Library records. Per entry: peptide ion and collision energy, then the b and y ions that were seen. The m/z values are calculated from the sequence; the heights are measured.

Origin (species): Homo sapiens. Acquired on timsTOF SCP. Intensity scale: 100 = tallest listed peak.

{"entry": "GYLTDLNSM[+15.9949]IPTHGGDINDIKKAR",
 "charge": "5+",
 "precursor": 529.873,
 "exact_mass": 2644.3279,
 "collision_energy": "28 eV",
 "mz": [844.500, 817.952, 761.410, 730.457, 615.430, 593.831, 550.251, 502.346, 479.296, 374.251],
 "I": [16, 66, 100, 35, 71, 57, 53, 38, 61, 71],
 "ann": ["y7", "y15++", "y14++", "y6", "y5", "y11++", "b5", "y4", "y8++", "y3"]}

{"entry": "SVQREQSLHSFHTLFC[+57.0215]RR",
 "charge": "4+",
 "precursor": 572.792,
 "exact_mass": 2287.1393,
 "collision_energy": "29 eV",
 "mz": [1051.527, 928.485, 815.401, 751.403, 737.380, 728.369, 680.838, 650.326, 638.319, 612.309, 600.310, 576.791, 568.793, 533.275, 495.259, 471.267, 408.204, 331.220],
 "I": [10, 8, 21, 18, 19, 39, 36, 35, 24, 62, 25, 27, 100, 35, 36, 16, 33, 29],
 "ann": ["y16++", "b8", "b7", "y5", "y11++", "b6", "y10++", "b11++", "y4", "y9++", "b5", "b10++", "y8++", "b9++", "y7++", "b4", "b7++", "y2"]}

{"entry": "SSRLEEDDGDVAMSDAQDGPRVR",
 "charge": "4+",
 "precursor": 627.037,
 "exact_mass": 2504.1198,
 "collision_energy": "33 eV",
 "mz": [1274.550, 1203.512, 1104.444, 1100.544, 989.417, 961.389, 932.396, 902.400, 898.485, 844.886, 817.369, 787.373, 758.862, 702.342, 701.349, 699.390, 651.815, 616.296, 584.363, 573.299, 552.726, 550.776, 527.341, 507.260, 466.701, 449.746, 444.257, 414.228, 409.188, 351.674, 331.172, 292.685, 274.187, 264.174],
 "I": [4, 8, 19, 4, 9, 9, 13, 14, 2, 12, 9, 4, 15, 17, 21, 7, 100, 46, 8, 28, 28, 52, 4, 20, 16, 25, 16, 10, 21, 18, 11, 47, 15, 23],
 "ann": ["b12", "b11", "b10", "y10", "b9", "b18++", "b8", "y17++", "y8", "y16++", "b7", "y15++", "y14++", "b6", "y13++", "y6", "y12++", "y11++", "y5", "b5", "b10++", "y10++", "y4", "y9++", "b8++", "y8++", "b4", "y7++", "b7++", "b6++", "b3", "y5++", "y2", "y4++"]}

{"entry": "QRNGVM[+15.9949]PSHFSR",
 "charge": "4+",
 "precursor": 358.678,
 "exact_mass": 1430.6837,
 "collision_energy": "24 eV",
 "mz": [633.310, 546.278, 512.243, 456.231, 439.203, 409.219, 399.210, 365.685, 285.167, 273.643],
 "I": [86, 47, 95, 58, 49, 86, 100, 84, 89, 73],
 "ann": ["y5", "y4", "b9++", "b4", "y7++", "y3", "b3", "y6++", "b2", "y4++"]}

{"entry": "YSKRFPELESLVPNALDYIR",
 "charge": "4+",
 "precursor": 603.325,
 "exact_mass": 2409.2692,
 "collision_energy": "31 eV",
 "mz": [779.420, 750.414, 619.314, 566.293, 511.277, 481.259, 451.266, 379.198, 340.192],
 "I": [100, 21, 78, 21, 71, 89, 34, 62, 61],
 "ann": ["b6", "y6", "b10++", "y4", "b8++", "y8++", "y3", "b3", "y5++"]}

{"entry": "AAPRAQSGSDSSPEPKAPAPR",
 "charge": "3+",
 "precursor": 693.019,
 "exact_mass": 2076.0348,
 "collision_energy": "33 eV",
 "mz": [1115.508, 1028.476, 962.542, 941.444, 865.489, 739.385, 736.446, 682.363, 639.394, 606.784, 568.807, 511.299, 481.775, 471.225, 440.262, 433.248, 396.235, 368.727],
 "I": [47, 51, 34, 99, 100, 56, 59, 40, 37, 89, 59, 36, 56, 86, 60, 99, 87, 67],
 "ann": ["b12", "b11", "y9", "b10", "y8", "b8", "y7", "b7", "y6", "b13++", "y11++", "y5", "y9++", "b10++", "y4", "y8++", "b4", "y7++"]}

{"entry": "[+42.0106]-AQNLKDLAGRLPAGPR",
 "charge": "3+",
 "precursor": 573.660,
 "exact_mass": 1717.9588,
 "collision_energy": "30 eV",
 "mz": [894.527, 823.490, 803.463, 766.468, 739.434, 712.362, 695.894, 682.412, 660.375, 625.870, 610.367, 561.823, 555.307, 504.309, 497.283, 447.767, 412.248, 400.230, 356.156, 329.193, 249.145, 242.114],
 "I": [21, 33, 41, 67, 72, 47, 54, 100, 37, 84, 67, 100, 66, 78, 50, 54, 47, 30, 43, 23, 38, 49],
 "ann": ["y9", "y8", "y15++", "y7", "y14++", "b6", "b13++", "y13++", "b12++", "y12++", "y6", "y11++", "b10++", "y10++", "y5", "y9++", "y8++", "y4", "b3", "y3", "y5++", "b2"]}

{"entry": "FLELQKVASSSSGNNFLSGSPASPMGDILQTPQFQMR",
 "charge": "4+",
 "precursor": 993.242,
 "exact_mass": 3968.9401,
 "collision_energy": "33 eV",
 "mz": [1035.504, 1027.513, 1016.578, 1002.487, 958.971, 955.486, 911.970, 907.445, 855.428, 831.411, 806.398, 709.345, 631.345, 631.340, 581.286, 454.226, 434.218, 403.703],
 "I": [20, 63, 50, 85, 62, 25, 68, 51, 54, 76, 100, 47, 61, 41, 39, 43, 30, 54],
 "ann": ["y8", "b20++", "b9", "y18++", "y17++", "b18++", "b17++", "y7", "b16++", "y14++", "y6", "y5", "b5", "y10++", "y4", "y7++", "y3", "y6++"]}

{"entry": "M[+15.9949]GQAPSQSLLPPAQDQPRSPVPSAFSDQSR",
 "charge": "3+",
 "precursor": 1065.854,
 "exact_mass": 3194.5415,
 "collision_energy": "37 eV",
 "mz": [1240.630, 1084.030, 1029.503, 994.459, 986.977, 951.459, 916.419, 829.916, 803.335, 739.337, 716.303, 592.269, 505.237, 404.160, 390.210, 333.123],
 "I": [19, 61, 7, 6, 18, 52, 30, 34, 42, 34, 33, 33, 36, 100, 50, 80],
 "ann": ["y23++", "y20++", "b10", "y9", "y18++", "y17++", "b9", "y15++", "b8", "y6", "b7", "y5", "y4", "b4", "y3", "b3"]}

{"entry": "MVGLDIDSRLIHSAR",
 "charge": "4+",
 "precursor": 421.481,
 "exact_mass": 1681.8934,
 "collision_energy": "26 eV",
 "mz": [939.548, 726.900, 698.389, 696.415, 641.847, 584.333, 583.331, 527.791, 516.249, 470.278, 470.247, 348.711, 333.188],
 "I": [91, 58, 39, 44, 73, 42, 60, 72, 31, 76, 38, 100, 33],
 "ann": ["y8", "y13++", "y12++", "y6", "y11++", "y10++", "y5", "y9++", "b5", "y8++", "y4", "y6++", "y3"]}

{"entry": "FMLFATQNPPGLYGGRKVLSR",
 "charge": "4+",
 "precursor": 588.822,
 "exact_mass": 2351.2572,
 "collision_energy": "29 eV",
 "mz": [871.987, 839.412, 757.434, 700.412, 651.886, 603.359, 574.849, 279.116],
 "I": [89, 56, 72, 73, 83, 100, 83, 50],
 "ann": ["y16++", "b7", "y14++", "y13++", "y12++", "y11++", "y10++", "b2"]}

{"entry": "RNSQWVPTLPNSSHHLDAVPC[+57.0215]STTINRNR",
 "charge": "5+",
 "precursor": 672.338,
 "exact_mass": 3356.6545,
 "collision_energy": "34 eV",
 "mz": [1138.551, 877.442, 874.485, 771.390, 752.370, 694.857, 672.390, 672.321, 609.804, 486.242, 387.222, 358.183],
 "I": [52, 72, 42, 8, 76, 66, 21, 88, 88, 100, 58, 28],
 "ann": ["y20++", "y15++", "y7", "b6", "y13++", "y12++", "y5", "b5", "y10++", "b4", "y6++", "b3"]}

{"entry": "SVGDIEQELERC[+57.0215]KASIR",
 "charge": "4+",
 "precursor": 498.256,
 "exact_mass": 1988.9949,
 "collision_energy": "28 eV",
 "mz": [873.944, 759.888, 734.398, 695.367, 631.338, 574.367, 566.816, 510.274, 446.272, 445.753, 375.235, 359.156],
 "I": [7, 100, 20, 58, 62, 16, 37, 31, 17, 46, 16, 9],
 "ann": ["y14++", "y12++", "y6", "y11++", "y10++", "y5", "y9++", "y8++", "y4", "y7++", "y3", "b4"]}